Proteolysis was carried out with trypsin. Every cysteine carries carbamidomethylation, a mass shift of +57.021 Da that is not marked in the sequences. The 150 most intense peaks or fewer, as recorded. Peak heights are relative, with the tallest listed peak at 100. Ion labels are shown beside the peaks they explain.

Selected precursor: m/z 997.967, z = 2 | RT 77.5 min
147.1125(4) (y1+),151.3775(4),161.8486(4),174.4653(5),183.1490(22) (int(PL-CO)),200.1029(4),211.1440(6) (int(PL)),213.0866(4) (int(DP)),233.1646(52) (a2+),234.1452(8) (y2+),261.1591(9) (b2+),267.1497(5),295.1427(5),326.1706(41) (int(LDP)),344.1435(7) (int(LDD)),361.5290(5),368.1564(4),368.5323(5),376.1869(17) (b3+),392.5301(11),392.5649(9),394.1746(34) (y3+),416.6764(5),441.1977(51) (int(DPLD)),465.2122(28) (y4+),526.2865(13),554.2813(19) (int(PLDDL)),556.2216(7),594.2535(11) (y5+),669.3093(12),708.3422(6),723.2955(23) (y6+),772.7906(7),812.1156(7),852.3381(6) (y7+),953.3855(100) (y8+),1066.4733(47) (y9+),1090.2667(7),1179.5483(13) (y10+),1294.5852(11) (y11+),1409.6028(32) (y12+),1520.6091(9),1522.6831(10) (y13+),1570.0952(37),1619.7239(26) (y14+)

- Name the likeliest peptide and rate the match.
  {"FLDPLDDLITEEEACSK": "almost certain, 99%"}

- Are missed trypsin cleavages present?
  No.

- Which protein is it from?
  Putative arsenite-resistance protein 2 (A0A3Q0KRJ7), residues 115 to 131.